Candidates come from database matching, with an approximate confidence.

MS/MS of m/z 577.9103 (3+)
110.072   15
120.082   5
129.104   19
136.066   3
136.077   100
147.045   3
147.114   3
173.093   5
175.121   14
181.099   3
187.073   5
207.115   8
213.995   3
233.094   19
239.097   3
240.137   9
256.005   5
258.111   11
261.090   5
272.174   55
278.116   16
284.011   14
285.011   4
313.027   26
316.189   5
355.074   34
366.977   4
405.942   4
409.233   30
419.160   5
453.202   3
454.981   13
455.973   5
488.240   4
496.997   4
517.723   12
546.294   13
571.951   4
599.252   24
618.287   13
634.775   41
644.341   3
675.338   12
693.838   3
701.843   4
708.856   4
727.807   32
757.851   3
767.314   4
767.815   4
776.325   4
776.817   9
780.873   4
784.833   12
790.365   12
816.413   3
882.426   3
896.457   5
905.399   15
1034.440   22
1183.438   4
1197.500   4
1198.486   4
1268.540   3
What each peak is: 175.121: y1 +R, 272.174: y2 +P, 409.233: y3 +H, 546.294: y4 +H, 675.338: y5 +E, 790.365: y6 +D, 905.399: y7 +D, 453.202: y7^2+, 1034.440: y8 +E, 517.723: y8^2+, 1197.500: y9 +Y, 599.252: y9^2+, 1268.540: y10 +A, 634.775: y10^2+, 727.807: y12^2+ +GE, 784.833: y13^2+ +N, 278.116: b2 +YN, 261.090: b2-17, 187.073: int. GE, 258.111: int. GEA, 110.072: imm H, 136.077: imm Y
Plausible peptides: {"YNGEAYEDDEHHPR": 0.99}
Calculated monoisotopic mass: 1730.6921 Da; Precursor mass error: +9.8 ppm; Intensity explained: 62%; Bonds covered: 12 of 13; Organism: Homo sapiens; Neutral mass: 1730.709 Da

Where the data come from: The sample was taken from Homo sapiens. Ion dissociation was performed by HCD.